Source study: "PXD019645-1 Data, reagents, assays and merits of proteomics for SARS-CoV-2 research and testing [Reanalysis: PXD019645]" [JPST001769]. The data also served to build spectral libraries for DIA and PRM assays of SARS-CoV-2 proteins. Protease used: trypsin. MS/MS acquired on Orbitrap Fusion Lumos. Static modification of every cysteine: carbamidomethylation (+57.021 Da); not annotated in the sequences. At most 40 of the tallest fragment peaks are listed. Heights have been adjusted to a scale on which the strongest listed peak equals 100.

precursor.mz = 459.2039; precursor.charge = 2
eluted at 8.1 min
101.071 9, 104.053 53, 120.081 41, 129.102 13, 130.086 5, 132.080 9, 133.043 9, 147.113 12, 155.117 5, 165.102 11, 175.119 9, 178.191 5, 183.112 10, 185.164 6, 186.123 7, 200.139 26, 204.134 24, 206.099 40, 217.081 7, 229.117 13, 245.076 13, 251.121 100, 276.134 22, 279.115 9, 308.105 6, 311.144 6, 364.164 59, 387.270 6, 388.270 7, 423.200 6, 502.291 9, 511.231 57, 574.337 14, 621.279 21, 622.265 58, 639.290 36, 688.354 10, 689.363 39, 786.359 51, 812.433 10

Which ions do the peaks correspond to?
101.07: Imm-Q
104.05: Imm-M
120.08: Imm-F
129.10: y(1)-H2O
130.09: y(1)-NH3
133.04: Imm-C(cam)
147.11: y(1)
186.12: y(2)-H2O
204.13: y(2)
251.12: a(2)
276.13: FQ internal
279.12: b(2)
308.11: FC internal
364.16: y(3)
423.20: FQF internal
511.23: y(4)
622.27: y(5)-NH3
639.29: y(5)
786.36: y(6)

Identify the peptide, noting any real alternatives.
1. MFQFCGK (high)

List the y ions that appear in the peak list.
y1, y2, y3, y4, y5 and y6.